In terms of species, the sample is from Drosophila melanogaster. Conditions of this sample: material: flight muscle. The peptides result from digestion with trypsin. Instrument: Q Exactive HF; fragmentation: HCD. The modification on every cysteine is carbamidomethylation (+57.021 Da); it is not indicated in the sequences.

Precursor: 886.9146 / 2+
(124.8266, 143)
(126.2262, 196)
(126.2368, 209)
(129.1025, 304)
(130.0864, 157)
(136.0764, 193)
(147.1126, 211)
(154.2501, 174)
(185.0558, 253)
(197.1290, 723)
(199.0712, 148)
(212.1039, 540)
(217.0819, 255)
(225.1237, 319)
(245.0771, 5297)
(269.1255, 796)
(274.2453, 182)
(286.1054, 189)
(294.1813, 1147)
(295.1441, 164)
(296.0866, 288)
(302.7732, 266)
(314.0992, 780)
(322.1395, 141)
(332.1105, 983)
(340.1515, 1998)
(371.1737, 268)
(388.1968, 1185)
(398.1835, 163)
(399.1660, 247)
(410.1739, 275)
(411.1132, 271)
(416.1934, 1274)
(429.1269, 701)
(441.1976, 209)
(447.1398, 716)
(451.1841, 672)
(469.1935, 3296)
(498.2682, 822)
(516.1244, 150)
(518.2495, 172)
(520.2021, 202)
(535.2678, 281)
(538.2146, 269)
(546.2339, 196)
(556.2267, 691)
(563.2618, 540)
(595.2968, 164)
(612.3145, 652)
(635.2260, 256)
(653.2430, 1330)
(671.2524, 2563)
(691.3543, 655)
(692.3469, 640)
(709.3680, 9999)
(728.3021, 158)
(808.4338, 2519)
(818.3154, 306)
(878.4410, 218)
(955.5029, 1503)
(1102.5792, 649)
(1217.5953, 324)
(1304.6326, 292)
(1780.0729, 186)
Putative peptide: (pyro)-QIDESDFFVPNGFFK - confident, 99%
Mods: cyclisation to pyroglutamate on the N-terminus
Explained intensity: 85%
Bonds covered: 12 of 14
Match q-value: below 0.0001
Order not shown by the fragments: Q1-I2, G12-F13
Annotation: 129.1025: y1-18, 130.0864: y1-17, 147.1126: y1, 197.1290: a2, 199.0712: internal-ES-18, 212.1039: internal-PN, 217.0819: internal-ES, 225.1237: b2, 245.0771: internal-DE, 269.1255: internal-PNG, 294.1813: y2, 295.1441: internal-FF, 314.0992: internal-DES-18, 322.1395: b3-18, 332.1105: internal-DES, 340.1515: b3, 410.1739: internal-DFF, 416.1934: internal-PNGF, 441.1976: a4, 447.1398: internal-DESD, 451.1841: b4-18, 469.1935: b4, 498.2682: y4, 538.2146: b5-18, 556.2267: b5, 563.2618: internal-PNGFF, 612.3145: y5, 653.2430: b6-18, 671.2524: b6, 692.3469: y6-17, 709.3680: y6, 808.4338: y7, 818.3154: b7, 955.5029: y8, 1102.5792: y9, 1217.5953: y10, 1304.6326: y11